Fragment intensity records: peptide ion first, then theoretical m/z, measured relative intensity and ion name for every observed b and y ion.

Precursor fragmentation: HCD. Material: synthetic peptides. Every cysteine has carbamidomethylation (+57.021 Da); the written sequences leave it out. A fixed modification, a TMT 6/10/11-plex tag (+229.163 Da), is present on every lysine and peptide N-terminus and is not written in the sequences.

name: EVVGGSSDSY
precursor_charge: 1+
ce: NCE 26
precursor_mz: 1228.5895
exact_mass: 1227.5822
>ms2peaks
	(359.213,18.0) b1
	(458.281,35.0) b2
	(557.350,61.0) b3
	(614.371,22.0) b4
	(671.393,15.0) b5
	(672.247,3.0) y7
	(758.425,23.0) b6
	(771.316,8.0) y8
	(845.457,11.0) b7
	(870.384,5.0) y9
	(960.484,100.0) b8
	(1047.516,33.0) b9
//

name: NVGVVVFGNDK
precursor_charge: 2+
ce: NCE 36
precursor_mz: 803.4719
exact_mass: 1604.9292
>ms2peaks
	(344.213,78.0) b1
	(376.276,100.0) y1
	(443.282,34.0) b2
	(491.303,13.0) y2
	(500.303,44.0) b3
	(599.371,71.0) b4
	(605.346,12.0) y3
	(662.367,38.0) y4
	(698.440,60.0) b5
	(797.508,38.0) b6
	(809.435,38.0) y5
	(908.504,36.0) y6
	(944.577,17.0) b7
	(1007.572,28.0) y7
	(1163.662,21.0) y9
	(1230.668,10.0) b10
	(1262.731,12.0) y10
//

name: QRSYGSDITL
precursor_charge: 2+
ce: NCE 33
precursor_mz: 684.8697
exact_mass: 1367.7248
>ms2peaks
	(132.102,2.0) y1
	(233.150,15.0) y2
	(454.743,1.0) b6^2
	(512.256,100.0) b7^2
	(568.799,16.0) b8^2
	(605.314,5.0) y6
	(619.322,20.0) b9^2
	(1023.506,7.0) b7
	(1136.590,3.0) b8
//

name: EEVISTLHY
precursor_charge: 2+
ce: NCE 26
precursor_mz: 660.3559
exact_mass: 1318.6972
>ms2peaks
	(182.081,1.0) y1
	(319.140,60.0) y2
	(359.213,3.0) b1
	(432.224,6.0) y3
	(488.255,3.0) b2
	(533.272,2.0) y4
	(569.819,75.0) b8^2
	(587.324,10.0) b3
	(620.304,3.0) y5
	(700.408,15.0) b4
	(733.388,2.0) y6
	(787.440,13.0) b5
	(832.456,2.0) y7
	(888.488,46.0) b6
	(961.499,1.0) y8
	(1001.572,100.0) b7
//

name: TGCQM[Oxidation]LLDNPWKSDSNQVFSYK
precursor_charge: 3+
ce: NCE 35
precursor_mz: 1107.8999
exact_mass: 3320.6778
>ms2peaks
	(331.218,28.6) b1
	(376.276,85.7) y1
	(388.239,8.6) b2
	(539.339,42.8) y2
	(548.270,22.9) b3
	(626.371,71.4) y3
	(676.329,40.0) b4
	(773.440,91.4) y4
	(823.364,20.0) b5
	(880.983,31.4) y11^2
	(936.448,17.1) b6
	(960.000,8.6) b12^2
	(974.022,11.4) y12^2
	(1000.567,25.7) y6
	(1022.549,77.1) y13^2
	(1049.532,20.0) b7
	(1061.029,11.4) b14^2
	(1079.570,100.0) y14^2
	(1114.609,17.1) y7
	(1137.084,14.3) y15^2
	(1161.567,5.7) b16^2
	(1164.559,40.0) b8
	(1193.626,40.0) y16^2
	(1201.641,71.4) y8
	(1225.596,8.6) b17^2
	(1250.168,8.6) y17^2
	(1278.602,20.0) b9
	(1316.668,22.9) y9
	(1403.700,37.1) y10
//

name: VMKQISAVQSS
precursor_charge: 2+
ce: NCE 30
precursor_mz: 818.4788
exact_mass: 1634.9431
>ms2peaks
	(106.050,3.0) y1
	(193.082,2.0) y2
	(321.140,11.0) y3
	(329.239,14.0) b1
	(420.209,2.0) y4
	(460.279,5.0) b2
	(529.843,29.0) b5^2
	(573.359,37.0) b6^2
	(578.278,2.0) y6
	(608.878,88.0) b7^2
	(658.412,100.0) b8^2
	(722.442,94.0) b9^2
	(765.958,36.0) b10^2
	(817.537,5.0) b3
	(945.596,6.0) b4
	(1058.680,8.0) b5
	(1145.712,6.0) b6
	(1176.679,2.0) y9
	(1216.749,7.0) b7
	(1307.719,3.0) y10
	(1315.817,6.0) b8
//

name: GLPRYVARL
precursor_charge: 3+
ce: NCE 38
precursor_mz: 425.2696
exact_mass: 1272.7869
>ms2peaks
	(132.102,5.0) y1
	(287.192,37.0) b1
	(288.203,5.0) y2
	(327.218,31.0) b4^2
	(359.240,22.0) y3
	(400.276,100.0) b2
	(408.750,12.0) b5^2
	(437.767,10.0) y7^2
	(458.309,28.0) y4
	(493.803,21.0) b7^2
	(494.309,13.0) y8^2
	(497.328,1.0) b3
	(621.372,23.0) y5
//

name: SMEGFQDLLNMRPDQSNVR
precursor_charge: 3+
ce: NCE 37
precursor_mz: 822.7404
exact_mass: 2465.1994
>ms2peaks
	(175.119,63.0) y1
	(274.187,8.0) y2
	(317.202,26.0) b1
	(388.230,5.0) y3
	(408.204,5.0) y7^2
	(448.243,17.0) b2
	(475.262,7.0) y4
	(551.775,5.0) y9^2
	(577.285,33.0) b3
	(603.321,100.0) y5
	(608.796,4.0) y10^2
	(634.307,42.0) b4
	(665.338,6.0) y11^2
	(718.348,4.0) y6
	(721.880,84.0) y12^2
	(779.394,5.0) y13^2
	(781.375,34.0) b5
	(815.401,65.0) y7
	(826.410,11.0) b12^2
	(843.423,3.0) y14^2
	(909.434,11.0) b6
	(916.957,3.0) y15^2
	(932.450,32.0) b14^2
	(945.468,13.0) y16^2
	(996.479,3.0) b15^2
	(1009.989,5.0) y17^2
	(1024.461,82.0) b7
	(1039.995,3.0) b16^2
	(1075.510,10.0) y18^2
	(1097.017,13.0) b17^2
	(1137.545,16.0) b8
	(1146.551,14.0) b18^2
	(1250.629,7.0) b9
	(1364.672,5.0) b10
	(1495.712,2.0) b11
//

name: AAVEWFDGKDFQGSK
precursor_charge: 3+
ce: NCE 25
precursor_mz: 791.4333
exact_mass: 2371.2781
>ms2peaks
	(301.207,11.0) b1
	(372.244,10.0) b2
	(376.276,5.0) y1
	(463.308,2.0) y2
	(471.313,12.0) b3
	(520.329,10.0) y3
	(600.355,13.0) b4
	(634.374,2.0) y7^2
	(648.388,5.0) y4
	(662.885,100.0) y8^2
	(720.398,6.0) y9^2
	(731.908,9.0) b9^2
	(786.435,27.0) b5
	(789.422,39.0) b10^2
	(793.933,6.0) y10^2
	(795.456,23.0) y5
	(862.956,6.0) b11^2
	(886.972,12.0) y11^2
	(910.483,5.0) y6
	(926.985,7.0) b12^2
	(933.503,2.0) b6
	(951.494,11.0) y12^2
	(955.496,1.0) b13^2
	(999.012,2.0) b14^2
	(1001.028,6.0) y13^2
	(1036.546,7.0) y14^2
	(1048.530,37.0) b7
//

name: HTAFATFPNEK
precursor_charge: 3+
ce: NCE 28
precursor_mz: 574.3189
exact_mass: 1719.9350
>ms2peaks
	(270.161,4.1) b3^2
	(343.695,16.5) b4^2
	(358.711,94.8) y4^2
	(367.229,3.1) b1
	(376.276,12.4) y1
	(379.213,20.6) b5^2
	(429.737,19.6) b6^2
	(432.245,15.5) y5^2
	(468.277,3.1) b2
	(503.271,3.1) b7^2
	(505.318,13.4) y2
	(539.314,14.4) b3
	(619.361,22.7) y3
	(686.382,9.3) b4
	(716.414,100.0) y4
	(757.419,12.4) b5
	(858.467,20.6) b6
	(863.482,5.2) y5
	(964.530,2.1) y6
	(1005.536,13.4) b7
//

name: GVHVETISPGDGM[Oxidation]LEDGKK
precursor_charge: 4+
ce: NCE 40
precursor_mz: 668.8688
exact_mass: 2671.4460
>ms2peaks
	(262.163,68.0) b3^2
	(287.192,6.0) b1
	(311.697,24.0) b4^2
	(367.270,2.0) y2^2
	(376.219,53.0) b5^2
	(376.276,22.0) y1
	(386.260,44.0) b2
	(395.781,45.0) y3^2
	(426.742,31.0) b6^2
	(453.295,11.0) y4^2
	(517.816,15.0) y5^2
	(523.319,100.0) b3
	(526.801,3.0) b8^2
	(540.960,6.0) y11^3
	(574.358,15.0) y6^2
	(622.387,16.0) b4
	(676.386,10.0) y8^2
	(684.363,1.0) y15^3
	(733.534,1.0) y2
	(733.900,4.0) y9^2
	(751.430,17.0) b5
	(762.411,7.0) y10^2
	(790.555,16.0) y3
	(810.937,11.0) y11^2
	(852.478,11.0) b6
	(854.453,5.0) y12^2
	(905.582,7.0) y4
	(965.562,4.0) b7
	(1034.625,9.0) y5
	(1052.594,3.0) b8
	(1147.709,4.0) y6
//

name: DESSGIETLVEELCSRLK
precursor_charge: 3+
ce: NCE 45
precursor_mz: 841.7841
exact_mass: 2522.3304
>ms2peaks
	(323.234,3.0) y3^2
	(345.197,53.0) b1
	(376.276,50.0) y1
	(474.240,47.0) b2
	(489.360,35.0) y2
	(503.307,17.0) y6^2
	(561.272,29.0) b3
	(567.829,10.0) y7^2
	(632.350,4.0) y8^2
	(648.304,18.0) b4
	(705.325,100.0) b5
	(732.493,7.0) y4
	(788.950,5.0) y11^2
	(818.409,50.0) b6
	(892.524,9.0) y5
	(947.452,47.0) b7
	(1005.608,6.0) y6
	(1048.500,26.0) b8
	(1134.650,11.0) y7
	(1161.584,11.0) b9
	(1263.693,19.0) y8
	(1362.761,14.0) y9
	(1576.893,6.0) y11
//